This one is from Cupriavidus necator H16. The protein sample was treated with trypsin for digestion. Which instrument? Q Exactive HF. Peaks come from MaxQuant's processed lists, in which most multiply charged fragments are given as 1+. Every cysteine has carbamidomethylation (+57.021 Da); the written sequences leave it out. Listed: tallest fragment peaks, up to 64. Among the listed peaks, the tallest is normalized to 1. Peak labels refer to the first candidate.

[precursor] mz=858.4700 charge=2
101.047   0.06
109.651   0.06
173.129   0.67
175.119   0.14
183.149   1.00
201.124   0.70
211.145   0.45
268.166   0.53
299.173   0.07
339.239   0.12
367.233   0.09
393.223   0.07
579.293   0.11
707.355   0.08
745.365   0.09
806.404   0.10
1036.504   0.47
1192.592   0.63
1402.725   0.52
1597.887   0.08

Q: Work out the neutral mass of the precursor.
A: From (m/z − 1.00728) × 2 we get 1714.925 Da.

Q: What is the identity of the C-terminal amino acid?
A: R (arginine).

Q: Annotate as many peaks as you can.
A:
* 175.119 = y1
* 393.223 = y3
* 579.293 = y5
* 707.355 = y6
* 806.404 = y7
* 1036.504 = y9
* 1192.592 = y11
* 1402.725 = y13
* 201.124 = b2
* 173.129 = a2
* 183.149 = int(LP-CO)
* 211.145 = int(LP)
* 268.166 = int(PIG)
* 367.233 = int(PIGV)

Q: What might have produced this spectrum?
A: SLLPIGVTEVQGEFAR - firm

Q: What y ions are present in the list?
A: y1, y3, y5, y6, y7, y9, y11 and y13.